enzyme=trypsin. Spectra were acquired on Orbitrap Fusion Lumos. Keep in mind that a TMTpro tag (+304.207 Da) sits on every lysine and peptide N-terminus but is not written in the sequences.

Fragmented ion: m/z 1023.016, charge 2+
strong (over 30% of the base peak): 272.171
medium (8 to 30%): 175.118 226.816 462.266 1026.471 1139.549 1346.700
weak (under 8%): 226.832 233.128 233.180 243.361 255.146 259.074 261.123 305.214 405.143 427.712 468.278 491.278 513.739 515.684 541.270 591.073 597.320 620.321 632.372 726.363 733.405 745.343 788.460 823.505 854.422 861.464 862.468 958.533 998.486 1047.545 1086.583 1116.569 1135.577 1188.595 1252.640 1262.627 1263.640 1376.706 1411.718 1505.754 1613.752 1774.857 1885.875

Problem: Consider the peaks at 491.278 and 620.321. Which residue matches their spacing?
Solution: The distance between the peaks is 129.043, which fits the residue mass of glutamine (Q) with deamidation, 129.043.

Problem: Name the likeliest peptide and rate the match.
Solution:
* ADQ[+0.9840]IQWSAGIEPGDPR, probability 99%

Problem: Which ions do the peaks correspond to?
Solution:
- 272.171: y(2)
- 175.118: y(1)
- 620.321: b(3)
- 491.278: b(2)
- 733.405: b(4)
- 861.464: b(5)
- 541.270: y(5)
- 1047.545: b(6)
- 255.146: y(2)-NH3
- 1116.569: b(7)-H2O
- 998.486: y(10)
- 1262.627: b(9)
- 305.214: cleaved tag
- 1188.595: b(8)-NH3